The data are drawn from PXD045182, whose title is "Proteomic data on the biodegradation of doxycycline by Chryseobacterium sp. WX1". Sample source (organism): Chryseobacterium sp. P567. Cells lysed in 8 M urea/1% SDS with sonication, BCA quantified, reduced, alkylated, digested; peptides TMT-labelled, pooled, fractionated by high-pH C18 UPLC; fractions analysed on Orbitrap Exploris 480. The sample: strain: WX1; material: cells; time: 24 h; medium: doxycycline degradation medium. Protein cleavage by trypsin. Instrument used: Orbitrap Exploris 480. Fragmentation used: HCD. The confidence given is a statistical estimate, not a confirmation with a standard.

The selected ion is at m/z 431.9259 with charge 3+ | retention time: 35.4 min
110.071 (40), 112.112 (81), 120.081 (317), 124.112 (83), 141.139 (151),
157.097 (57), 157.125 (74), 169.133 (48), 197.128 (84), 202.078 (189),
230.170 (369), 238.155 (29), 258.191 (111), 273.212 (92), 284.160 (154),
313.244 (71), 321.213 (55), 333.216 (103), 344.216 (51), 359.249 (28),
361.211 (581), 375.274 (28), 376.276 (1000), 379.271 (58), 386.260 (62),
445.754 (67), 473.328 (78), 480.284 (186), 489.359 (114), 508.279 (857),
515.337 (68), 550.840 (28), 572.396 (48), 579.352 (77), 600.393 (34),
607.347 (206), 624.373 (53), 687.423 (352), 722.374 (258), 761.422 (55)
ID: (tmt)-MFVDT(-h2o)LK(tmt) (confidence 90%)
Modifications: a TMT 6/10/11-plex tag on the N-terminus, dehydration on T5 and a TMT 6/10/11-plex tag on K7 | Molecular formula: C55[13C]8H102N10[15N]2O14S | Theoretical neutral mass: 1292.7568 Da | Matched intensity: 73% | Bond coverage: 6 of 6 | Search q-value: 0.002 | Neutral mass: 1292.756 Da
Assigned peaks:
- 120.081: Imm-F
- 169.133: internal T(-h2o)L-CO
- 197.128: internal T(-h2o)L
- 230.170: intact tag
- 333.216: a1
- 344.216: y4++
- 359.249: y1-NH3
- 361.211: b1
- 376.276: y1
- 480.284: a2
- 489.359: y2
- 508.279: b2
- 572.396: y3
- 579.352: a3
- 607.347: b3
- 687.423: y4
- 722.374: b4